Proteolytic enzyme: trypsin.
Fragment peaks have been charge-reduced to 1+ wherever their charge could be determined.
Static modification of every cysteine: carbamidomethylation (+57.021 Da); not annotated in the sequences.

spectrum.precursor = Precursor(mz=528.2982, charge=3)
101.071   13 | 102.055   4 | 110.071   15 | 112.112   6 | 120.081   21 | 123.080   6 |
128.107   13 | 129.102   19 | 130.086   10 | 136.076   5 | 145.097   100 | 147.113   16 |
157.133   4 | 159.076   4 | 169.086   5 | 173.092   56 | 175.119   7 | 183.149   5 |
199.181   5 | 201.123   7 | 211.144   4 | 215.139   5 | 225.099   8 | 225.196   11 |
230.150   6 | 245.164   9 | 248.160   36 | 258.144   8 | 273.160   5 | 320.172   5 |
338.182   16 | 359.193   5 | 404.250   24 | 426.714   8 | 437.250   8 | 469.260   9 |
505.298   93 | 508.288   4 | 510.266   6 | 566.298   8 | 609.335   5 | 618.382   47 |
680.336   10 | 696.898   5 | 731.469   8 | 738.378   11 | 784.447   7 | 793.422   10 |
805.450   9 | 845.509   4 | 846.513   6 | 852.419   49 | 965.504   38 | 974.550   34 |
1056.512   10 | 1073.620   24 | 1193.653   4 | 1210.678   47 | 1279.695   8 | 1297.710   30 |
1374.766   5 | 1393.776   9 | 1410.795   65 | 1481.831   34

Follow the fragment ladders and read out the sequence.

The neutral mass is 1581.873 Da for the 3+ precursor at m/z 528.2982.

The y series is read from the C-terminus and starts from water plus a proton (19.018):
y1 147.113: +128.095 = K
y2 248.160: +101.047 = T
y? 404.250: +156.090 = a gap (could be R, or G + V, in either order)
y? 505.298: +101.048 = T
y? 618.382: +113.084 = L/I
y? 731.469: +113.087 = L/I
y? 845.509: +114.040 = N
y? 974.550: +129.041 = E
y? 1073.620: +99.070 = V
y? 1210.678: +137.058 = H
y? 1297.710: +87.032 = S
y? 1410.795: +113.085 = L/I
y? 1481.831: +71.036 = A
Delta (MH+ - last y): 101.05 = T

Take a proton (1.007) as the start and read the b series from the N-terminus:
b2 173.092: +172.085 = a gap (could be A + T, in either order)
b? 510.266: +337.174 = a gap, left open
b? 609.335: +99.069 = V
b? 738.378: +129.043 = E
b? 852.419: +114.041 = N
b? 965.504: +113.085 = L/I

That gives TALSHVENLLT[156.090]TK; these steps do not settle the rest. Each L may be isoleucine.

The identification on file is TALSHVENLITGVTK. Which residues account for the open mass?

- GV: calculated 156.090, observed 156.090
The peptide's calculated mass is 1581.873 Da.

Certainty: 0.99
Assignments:
102.055  E immonium
110.071  H immonium
129.102  y1-H2O
130.086  y1-NH3
145.097  a2
147.113  y1
159.076  internal TG
173.092  b2
201.123  internal LS
215.139  internal IT
225.099  internal SH
230.150  y2-H2O
248.160  y2
258.144  internal TGV
320.172  internal LSH-H2O
338.182  internal LSH
359.193  internal TGVT
404.250  y4
426.714  b8²⁺
437.250  internal LSHV
505.298  y5
510.266  b5
609.335  b6
618.382  y6
696.898  y13-H2O²⁺
731.469  y7
738.378  b7
845.509  y8
852.419  b8
965.504  b9
974.550  y9
1073.620  y10
1193.653  y11-NH3
1210.678  y11
1279.695  y12-H2O
1297.710  y12
1393.776  y13-NH3
1410.795  y13
1481.831  y14